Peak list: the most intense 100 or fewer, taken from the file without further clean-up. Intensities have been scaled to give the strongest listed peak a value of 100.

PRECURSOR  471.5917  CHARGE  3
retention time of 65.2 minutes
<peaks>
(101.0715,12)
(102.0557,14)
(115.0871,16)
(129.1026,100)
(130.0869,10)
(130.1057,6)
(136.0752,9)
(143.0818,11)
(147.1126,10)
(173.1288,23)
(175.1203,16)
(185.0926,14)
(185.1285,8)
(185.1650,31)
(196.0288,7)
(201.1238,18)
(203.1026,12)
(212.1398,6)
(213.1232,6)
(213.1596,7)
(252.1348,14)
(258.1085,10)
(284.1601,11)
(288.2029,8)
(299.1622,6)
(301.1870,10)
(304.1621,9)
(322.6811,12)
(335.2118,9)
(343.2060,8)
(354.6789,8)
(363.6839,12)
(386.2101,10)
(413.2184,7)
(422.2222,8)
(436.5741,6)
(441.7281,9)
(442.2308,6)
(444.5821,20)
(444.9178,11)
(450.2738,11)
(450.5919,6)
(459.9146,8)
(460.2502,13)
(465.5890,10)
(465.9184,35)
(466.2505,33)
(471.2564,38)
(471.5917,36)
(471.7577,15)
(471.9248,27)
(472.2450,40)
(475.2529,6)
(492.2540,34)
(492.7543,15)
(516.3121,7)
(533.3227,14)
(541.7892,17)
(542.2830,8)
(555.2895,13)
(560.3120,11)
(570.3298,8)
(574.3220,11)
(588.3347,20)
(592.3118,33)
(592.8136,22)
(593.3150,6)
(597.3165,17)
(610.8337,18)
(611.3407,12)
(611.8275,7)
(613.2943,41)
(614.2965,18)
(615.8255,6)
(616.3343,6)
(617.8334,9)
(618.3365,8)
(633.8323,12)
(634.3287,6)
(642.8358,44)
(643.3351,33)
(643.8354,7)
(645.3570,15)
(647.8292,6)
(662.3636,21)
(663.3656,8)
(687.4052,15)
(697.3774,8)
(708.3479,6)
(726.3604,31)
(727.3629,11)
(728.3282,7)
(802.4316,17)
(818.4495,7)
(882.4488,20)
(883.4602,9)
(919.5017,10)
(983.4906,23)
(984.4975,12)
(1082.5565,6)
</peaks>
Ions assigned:
mz,ion
147.11,y1 +K
450.27,y3 +FR
597.32,y4 +M(ox)
299.16,y4²⁺
726.36,y5 +E
363.68,y5²⁺
413.22,y6²⁺ +V
882.45,y7 +G
441.73,y7²⁺
983.49,y8 +T
492.25,y8²⁺
1082.56,y9 +V
541.79,y9²⁺
592.31,y10²⁺ +T
642.84,y11²⁺ +T
588.33,b6
687.41,b7 +V
633.83,b11²⁺
129.10,y1-H2O
130.09,y1-NH3
533.32,y4-CH4SO
662.36,y5-CH4SO
708.35,y5-H2O
354.68,y5-H2O²⁺
818.45,y7-CH4SO
919.50,y8-CH4SO
460.25,y8-CH4SO²⁺
560.31,y10-CH4SO²⁺
610.83,y11-CH4SO²⁺
212.14,b2-H2O
213.12,b2-NH3
570.33,b6-H2O
465.59,precursor-H2O³⁺
465.92,precursor-NH3³⁺
471.59,precursor³⁺
102.06,imm. E
130.11,y1-H2O iso1
442.23,y7²⁺ iso1
466.25,precursor-NH3³⁺ iso1
471.92,precursor³⁺ iso1
492.75,y8²⁺ iso1
592.81,y10²⁺ iso1
593.32,y10²⁺ iso2
611.34,y11-CH4SO²⁺ iso1
634.33,b11²⁺ iso1
643.34,y11²⁺ iso1
643.84,y11²⁺ iso2
663.37,y5-CH4SO iso1
727.36,y5 iso1
883.46,y7 iso1
984.50,y8 iso1
Possible sequences:
#1 KTTVTGVEM(ox)FRK: confident, 99%
Mods: oxidation on M9
Molecular formula: C61H105N17O19S
Share of listed intensity explained: 58%
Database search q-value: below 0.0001
Neutral mass: 1411.753 Da
Order not shown by the fragments: F10-R11

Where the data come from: Experimental condition: organism: Synechococcus; treatment: cyanophage infection. Enzyme: trypsin. Peptides were fragmented with HCD and the spectra were recorded on Q Exactive.